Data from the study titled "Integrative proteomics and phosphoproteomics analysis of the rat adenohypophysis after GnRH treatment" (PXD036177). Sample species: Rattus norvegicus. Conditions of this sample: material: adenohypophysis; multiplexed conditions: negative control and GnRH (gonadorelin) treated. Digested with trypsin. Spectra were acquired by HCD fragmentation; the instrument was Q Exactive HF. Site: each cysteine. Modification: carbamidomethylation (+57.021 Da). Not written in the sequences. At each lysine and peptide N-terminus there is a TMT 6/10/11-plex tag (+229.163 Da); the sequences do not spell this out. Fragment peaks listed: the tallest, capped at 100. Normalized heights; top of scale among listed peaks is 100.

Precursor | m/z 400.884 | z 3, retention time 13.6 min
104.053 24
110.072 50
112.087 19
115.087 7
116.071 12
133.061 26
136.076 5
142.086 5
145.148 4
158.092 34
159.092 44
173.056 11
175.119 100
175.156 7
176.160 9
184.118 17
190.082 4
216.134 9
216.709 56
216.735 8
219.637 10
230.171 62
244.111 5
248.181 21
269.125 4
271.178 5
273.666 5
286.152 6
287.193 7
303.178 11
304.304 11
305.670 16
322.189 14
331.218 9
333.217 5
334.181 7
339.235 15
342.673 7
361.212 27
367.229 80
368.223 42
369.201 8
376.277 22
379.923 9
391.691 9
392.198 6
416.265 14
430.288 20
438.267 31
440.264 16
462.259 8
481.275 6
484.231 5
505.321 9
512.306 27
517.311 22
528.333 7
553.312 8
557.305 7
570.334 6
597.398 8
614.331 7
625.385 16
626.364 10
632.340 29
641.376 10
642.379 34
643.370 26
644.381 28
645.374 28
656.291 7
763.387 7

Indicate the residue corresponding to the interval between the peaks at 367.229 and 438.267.
That is a gap of 71.038, so it matches alanine (A) (residue mass 71.037).

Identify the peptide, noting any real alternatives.
HAMDTLQR
Confidence: 99%
Not ruled out: none

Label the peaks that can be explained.
y1 175.119 | b1 367.229 | intact tag 230.171 | imm. H 110.072 | y1-NH3 158.092 | b2 438.267 | y5 632.340 | imm. M 104.053 | y4 517.311 | imm. R-NH3 112.087 | b1²⁺ 184.118 | a1 339.235 | y3 416.265 | y2 303.178 | b2²⁺ 219.637 | y5-H2O 614.331 | b4²⁺ 342.673 | y2-NH3 286.152

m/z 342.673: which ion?
The peak at m/z 342.673 belongs to b4²⁺, i.e. the first 4 residues (HAMD), charge 2+.

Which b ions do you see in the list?
b1, b2 and b4.

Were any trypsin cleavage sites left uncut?
None were missed.

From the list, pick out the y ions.
y1, y2, y3, y4 and y5.